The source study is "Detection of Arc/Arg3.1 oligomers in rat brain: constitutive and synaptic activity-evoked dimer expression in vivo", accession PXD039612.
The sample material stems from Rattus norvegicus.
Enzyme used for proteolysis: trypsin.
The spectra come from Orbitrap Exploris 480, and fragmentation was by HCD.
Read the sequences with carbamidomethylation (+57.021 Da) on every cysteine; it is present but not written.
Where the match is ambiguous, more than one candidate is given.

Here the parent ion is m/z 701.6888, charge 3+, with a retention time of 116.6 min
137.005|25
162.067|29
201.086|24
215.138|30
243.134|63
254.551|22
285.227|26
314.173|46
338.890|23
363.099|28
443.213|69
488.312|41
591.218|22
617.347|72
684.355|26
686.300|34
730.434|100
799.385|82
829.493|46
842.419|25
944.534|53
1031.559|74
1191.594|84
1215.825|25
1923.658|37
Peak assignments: int. EA = 201.09 | a2 = 215.14 | b2 = 243.13 | b3 = 314.17 | int. CSD = 363.10 | b4 = 443.21 | y4 = 488.31 | y5 = 617.35 | b6 = 684.36 | y6 = 730.43 | b7 = 799.39 | y7 = 829.49 | y8 = 944.53 | y9 = 1031.56 | y10 = 1191.59
Candidate peptides:
#1 IEAELQDICSDVLELLDK - 99%
Chemical formula: C90H151N21O34S
Theoretical neutral mass: 2102.0453 Da
Precursor mass error: -0.3 ppm
Backbone bonds with an ion: 12 of 17
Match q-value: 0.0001
Protein match: 14-3-3 protein beta/alpha (Ywhab, P35213)
Protein positions: 88-105
Observed mass: 2102.045 Da
Stretches of unproven order: I1-E2, L5-Q6, L15-K18